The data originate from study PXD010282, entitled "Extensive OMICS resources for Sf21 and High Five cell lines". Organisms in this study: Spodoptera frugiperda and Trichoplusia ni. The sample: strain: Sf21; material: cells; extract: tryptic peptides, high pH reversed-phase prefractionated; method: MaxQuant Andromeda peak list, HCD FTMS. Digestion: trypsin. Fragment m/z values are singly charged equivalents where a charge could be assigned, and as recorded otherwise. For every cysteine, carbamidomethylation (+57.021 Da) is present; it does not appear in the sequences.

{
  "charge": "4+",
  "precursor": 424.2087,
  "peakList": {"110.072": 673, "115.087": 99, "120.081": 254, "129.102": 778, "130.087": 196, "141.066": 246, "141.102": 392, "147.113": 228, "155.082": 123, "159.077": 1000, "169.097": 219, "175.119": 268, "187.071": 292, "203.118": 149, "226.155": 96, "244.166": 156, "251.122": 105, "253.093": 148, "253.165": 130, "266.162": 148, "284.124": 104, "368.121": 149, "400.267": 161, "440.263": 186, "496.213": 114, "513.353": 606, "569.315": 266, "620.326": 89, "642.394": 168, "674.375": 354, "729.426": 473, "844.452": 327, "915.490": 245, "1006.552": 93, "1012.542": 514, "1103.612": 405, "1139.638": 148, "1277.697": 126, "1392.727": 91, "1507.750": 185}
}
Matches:
1) DADDHKPADSELRPK (confidence 99%)
Mods: none
Chemical formula: C70H112N22O27
Calculated mass: 1692.8067 Da
Intensity explained: 72%
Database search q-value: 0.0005
Protein match: protein acetyllysine N-acetyltransferase (LOC118264045, A0A9R0E889)
Taxon: Spodoptera frugiperda
Neutral mass: 1692.806 Da
Residues the ladder does not order: D1-A2, H5-K6
Ion assignments:
- y1, 147.113
- y2, 244.166
- y3, 400.267
- y4, 513.353
- y5, 642.394
- y6, 729.426
- y7, 844.452
- y8, 915.490
- y9, 1012.542
- y11, 1277.697
- y12, 1392.727
- y13, 1507.750
- b2, 187.071
- y1-H2O, 129.102
- y1-NH3, 130.087
- y2-H2O, 226.155
- a2, 159.077
- int PA-CO, 141.102
- int PA, 169.097
- int DH, 253.093
- int HK, 266.162
- int PAD, 284.124
- int DDH, 368.121
- int DDHK, 496.213
- H immonium, 110.072